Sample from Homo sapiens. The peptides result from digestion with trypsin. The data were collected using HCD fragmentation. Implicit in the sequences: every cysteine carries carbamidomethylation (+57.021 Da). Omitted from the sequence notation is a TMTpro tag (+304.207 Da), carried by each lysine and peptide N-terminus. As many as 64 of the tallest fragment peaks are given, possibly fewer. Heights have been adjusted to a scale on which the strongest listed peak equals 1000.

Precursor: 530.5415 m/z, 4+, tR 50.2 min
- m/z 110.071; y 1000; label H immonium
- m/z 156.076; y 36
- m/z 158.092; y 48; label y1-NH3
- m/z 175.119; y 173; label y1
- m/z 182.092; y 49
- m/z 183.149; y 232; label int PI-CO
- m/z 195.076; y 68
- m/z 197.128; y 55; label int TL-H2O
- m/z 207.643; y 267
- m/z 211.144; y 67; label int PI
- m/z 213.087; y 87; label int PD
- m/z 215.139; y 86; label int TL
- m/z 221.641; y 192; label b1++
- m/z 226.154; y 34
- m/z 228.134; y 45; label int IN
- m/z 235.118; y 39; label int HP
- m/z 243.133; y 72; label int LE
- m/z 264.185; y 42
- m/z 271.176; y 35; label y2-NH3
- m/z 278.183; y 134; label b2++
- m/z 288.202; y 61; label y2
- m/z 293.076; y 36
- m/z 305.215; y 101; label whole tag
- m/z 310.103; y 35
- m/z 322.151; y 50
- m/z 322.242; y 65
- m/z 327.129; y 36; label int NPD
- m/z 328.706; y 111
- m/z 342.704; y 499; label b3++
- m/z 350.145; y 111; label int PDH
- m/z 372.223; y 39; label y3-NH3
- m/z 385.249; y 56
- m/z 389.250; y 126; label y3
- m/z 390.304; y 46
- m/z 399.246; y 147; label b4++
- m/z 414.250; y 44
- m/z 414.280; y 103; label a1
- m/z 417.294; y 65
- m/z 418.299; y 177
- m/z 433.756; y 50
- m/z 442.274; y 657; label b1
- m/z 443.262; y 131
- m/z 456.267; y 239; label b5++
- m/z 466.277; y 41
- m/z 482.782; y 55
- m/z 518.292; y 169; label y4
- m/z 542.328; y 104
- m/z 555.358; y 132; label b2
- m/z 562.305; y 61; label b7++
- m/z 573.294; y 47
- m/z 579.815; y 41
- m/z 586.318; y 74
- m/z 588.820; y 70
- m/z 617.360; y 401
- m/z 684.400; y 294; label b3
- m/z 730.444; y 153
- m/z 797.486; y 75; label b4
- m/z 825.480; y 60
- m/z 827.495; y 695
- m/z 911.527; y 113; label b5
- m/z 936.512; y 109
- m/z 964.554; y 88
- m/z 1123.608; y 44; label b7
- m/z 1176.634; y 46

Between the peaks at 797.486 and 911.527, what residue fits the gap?
Spacing 114.041 -> asparagine (N), residue mass 114.043.

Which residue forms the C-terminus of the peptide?
Arginine, symbol R.

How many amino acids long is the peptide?
15 residues.

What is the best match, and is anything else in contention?
HLEINPDHPIMETLR (probable, 90%)

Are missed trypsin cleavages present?
Missed sites: 0.